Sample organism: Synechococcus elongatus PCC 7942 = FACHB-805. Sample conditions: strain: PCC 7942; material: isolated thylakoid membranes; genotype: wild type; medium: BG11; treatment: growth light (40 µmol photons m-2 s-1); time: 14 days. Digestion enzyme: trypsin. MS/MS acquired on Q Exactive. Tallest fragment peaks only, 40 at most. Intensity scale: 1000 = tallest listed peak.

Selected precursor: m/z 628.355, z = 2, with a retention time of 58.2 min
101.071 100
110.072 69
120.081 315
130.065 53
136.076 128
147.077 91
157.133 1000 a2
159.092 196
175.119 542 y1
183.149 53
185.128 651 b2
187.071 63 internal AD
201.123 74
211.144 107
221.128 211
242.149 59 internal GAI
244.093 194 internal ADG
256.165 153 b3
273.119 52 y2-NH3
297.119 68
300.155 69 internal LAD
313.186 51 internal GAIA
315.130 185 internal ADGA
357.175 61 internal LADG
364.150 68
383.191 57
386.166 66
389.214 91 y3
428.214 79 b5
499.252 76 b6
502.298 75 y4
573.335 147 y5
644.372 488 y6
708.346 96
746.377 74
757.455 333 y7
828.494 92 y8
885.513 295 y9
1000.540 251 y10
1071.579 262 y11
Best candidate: ALADGAIAAIVDR
Certainty: confident
PTMs: none | Formula: C54H94N16O18 | Calculated mass: 1254.6932 Da | Share of listed intensity explained: 74% | Bonds covered: 10 of 12 | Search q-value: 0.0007 | Order taken from the database: A1-L2, V11-D12